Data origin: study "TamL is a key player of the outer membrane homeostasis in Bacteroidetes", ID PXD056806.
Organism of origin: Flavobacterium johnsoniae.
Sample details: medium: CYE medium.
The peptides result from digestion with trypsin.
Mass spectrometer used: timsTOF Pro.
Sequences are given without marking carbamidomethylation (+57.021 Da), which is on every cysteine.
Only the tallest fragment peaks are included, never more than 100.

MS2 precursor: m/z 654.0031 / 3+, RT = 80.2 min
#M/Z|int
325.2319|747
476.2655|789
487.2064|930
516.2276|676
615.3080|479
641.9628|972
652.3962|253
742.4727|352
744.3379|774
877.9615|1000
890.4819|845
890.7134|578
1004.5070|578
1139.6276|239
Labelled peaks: y4 at 476.2655 | int. DLEE at 487.2064 | b6 at 615.3080 | b7 at 744.3379 | y8 at 1004.5070
Possible peptides:
  VSADLEELVDWNLIESK 90%
Mods: none | Elemental formula: C87H138N20O31 | Calculated monoisotopic mass: 1958.9837 Da | Share of listed intensity explained: 39% | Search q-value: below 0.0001 | Protein: EF-hand domain-containing protein (SAMN05444388_10398, A0A1M5KIX2) | Residues: 188-204 | Precursor neutral mass: 1958.987 Da